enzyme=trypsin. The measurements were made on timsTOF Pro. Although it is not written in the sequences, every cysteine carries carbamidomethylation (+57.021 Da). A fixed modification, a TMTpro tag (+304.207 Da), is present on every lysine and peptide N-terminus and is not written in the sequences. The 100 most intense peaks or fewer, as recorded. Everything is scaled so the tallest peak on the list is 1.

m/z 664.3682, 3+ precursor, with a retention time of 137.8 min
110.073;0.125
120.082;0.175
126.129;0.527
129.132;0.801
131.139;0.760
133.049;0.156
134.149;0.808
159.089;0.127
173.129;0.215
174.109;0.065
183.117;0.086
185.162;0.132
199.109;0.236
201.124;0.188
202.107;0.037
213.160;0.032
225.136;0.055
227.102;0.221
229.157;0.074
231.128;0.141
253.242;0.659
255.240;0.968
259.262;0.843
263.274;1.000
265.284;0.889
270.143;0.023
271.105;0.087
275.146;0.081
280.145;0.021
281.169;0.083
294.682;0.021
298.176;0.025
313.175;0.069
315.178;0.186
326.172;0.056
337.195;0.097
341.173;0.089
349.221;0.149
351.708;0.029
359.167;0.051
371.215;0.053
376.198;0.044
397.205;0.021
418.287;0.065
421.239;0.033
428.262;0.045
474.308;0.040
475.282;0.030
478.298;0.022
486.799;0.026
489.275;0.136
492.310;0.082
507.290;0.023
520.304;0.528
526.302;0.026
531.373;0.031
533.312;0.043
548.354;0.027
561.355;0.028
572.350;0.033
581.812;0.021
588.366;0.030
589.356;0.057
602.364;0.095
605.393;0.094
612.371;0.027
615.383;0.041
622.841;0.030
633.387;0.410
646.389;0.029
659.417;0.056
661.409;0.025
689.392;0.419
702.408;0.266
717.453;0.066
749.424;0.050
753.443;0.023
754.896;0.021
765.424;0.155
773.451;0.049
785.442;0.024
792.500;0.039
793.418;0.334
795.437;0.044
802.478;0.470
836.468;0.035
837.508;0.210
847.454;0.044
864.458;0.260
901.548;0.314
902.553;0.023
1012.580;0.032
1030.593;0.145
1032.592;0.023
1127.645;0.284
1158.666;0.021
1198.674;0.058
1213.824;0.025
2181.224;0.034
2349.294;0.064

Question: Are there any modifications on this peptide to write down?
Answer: No modifications to list.

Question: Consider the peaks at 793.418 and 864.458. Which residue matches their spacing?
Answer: Observed difference: 71.040. Matching residue: alanine (A). Residue mass: 71.037.

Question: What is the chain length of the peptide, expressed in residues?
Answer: 15 residues long.

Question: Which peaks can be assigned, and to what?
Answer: 376.198 y3 +NSR, 489.275 y4 +I, 602.364 y5 +L, 689.392 y6 +S, 802.478 y7 +I, 901.548 y8 +V, 1030.593 y9 +E, 1127.645 y10 +P, 1198.674 y11 +A, 520.304 b2 +NT, 633.387 b3 +L, 793.418 b4 +C, 864.458 b5 +A, 359.167 y3-NH3, 785.442 y7-NH3, 1012.580 y9-H2O, 507.290 y9-NH3++, 615.383 b3-H2O, 492.310 a2, 605.393 a3, 765.424 a4, 326.172 PEV internal, 397.205 APEV internal, 126.129 tag reporter, 129.132 tag reporter, 131.139 tag reporter, 134.149 tag reporter, 902.553 y8 iso1

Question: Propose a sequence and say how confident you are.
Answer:
#1 NTLCAPEVISLINSR (confidence 0.99)